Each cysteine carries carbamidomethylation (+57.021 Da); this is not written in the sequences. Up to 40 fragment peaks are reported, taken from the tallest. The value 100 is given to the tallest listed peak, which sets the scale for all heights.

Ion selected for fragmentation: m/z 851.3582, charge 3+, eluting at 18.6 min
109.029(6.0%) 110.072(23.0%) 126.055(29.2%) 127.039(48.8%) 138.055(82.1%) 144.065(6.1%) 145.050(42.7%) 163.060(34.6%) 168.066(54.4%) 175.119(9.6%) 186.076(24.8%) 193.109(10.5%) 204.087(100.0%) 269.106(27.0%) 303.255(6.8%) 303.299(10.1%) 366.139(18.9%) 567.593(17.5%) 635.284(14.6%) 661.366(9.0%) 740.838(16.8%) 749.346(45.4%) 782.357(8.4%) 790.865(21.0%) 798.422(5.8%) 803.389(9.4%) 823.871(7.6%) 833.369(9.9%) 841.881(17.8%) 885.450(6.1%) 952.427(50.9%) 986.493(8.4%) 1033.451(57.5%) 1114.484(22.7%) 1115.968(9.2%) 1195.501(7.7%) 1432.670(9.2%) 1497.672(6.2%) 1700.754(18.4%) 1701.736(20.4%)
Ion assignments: 175.119 y_1+ +R; 661.366 y_6+; 798.422 y_7+ +H; 885.450 y_8+ +S; 986.493 y_9+ +T; 269.106 b_2+ +HM; 138.055 HexNAc fragment; 144.065 HexNAc fragment; 168.066 HexNAc-2H2O; 186.076 HexNAc-H2O; 204.087 HexNAc; 366.139 HexHexNAc; 567.593 Y1+++; 635.284 Y2+++; 749.346 Y0++; 952.427 Y2++; 1033.451 Y3++; 1114.484 Y4++; 1195.501 Y5++; 1497.672 Y0+; 1700.754 Y1+; 110.072 imm(H)
Shortlist:
1) HMNETSHTQGSLR plus an N-glycan near 1054 Da; its composition is open	90%

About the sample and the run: The sample analysed here came from Homo sapiens. Sample details: material: brain tissue; clinical group: idiopathic Parkinson's disease. Proteins were proteolysed with trypsin. Instrument used: Q Exactive HF. Fragmentation used: HCD.